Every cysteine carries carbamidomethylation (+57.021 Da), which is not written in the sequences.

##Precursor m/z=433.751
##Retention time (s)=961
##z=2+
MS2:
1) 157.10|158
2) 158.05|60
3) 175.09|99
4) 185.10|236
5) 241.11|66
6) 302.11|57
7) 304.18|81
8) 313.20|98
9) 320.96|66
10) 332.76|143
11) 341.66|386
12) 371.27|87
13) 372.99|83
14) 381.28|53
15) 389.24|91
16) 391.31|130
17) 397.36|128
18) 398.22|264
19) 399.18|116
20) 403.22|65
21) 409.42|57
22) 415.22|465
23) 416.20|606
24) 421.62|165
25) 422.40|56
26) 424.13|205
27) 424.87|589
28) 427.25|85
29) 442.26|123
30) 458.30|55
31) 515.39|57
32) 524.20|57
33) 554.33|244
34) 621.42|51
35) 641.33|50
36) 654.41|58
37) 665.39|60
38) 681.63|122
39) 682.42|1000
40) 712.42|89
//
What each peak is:
185.10  y1
341.66  b6(2+) or y6-18(2+)
371.27  y3
381.28  a3
391.31  b3-18
409.42  b3
424.87  parent-18(2+)
458.30  y4
654.41  a6
665.39  b6-17
682.42  b6
Putative peptide: R[+10.0083]LESSVR[+10.0083] (confidence 80%)
Neutral mass: 865.487 Da

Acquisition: Sample source (organism): Staphylococcus aureus subsp. aureus str. Newman. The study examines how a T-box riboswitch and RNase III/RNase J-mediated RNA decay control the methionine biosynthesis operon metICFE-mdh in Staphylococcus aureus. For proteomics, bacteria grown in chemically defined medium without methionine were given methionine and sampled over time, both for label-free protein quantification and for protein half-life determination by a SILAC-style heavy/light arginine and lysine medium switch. Cleavage enzyme: trypsin. Acquired with CID fragmentation. MS2 resolution: low (0.5 m/z tolerance).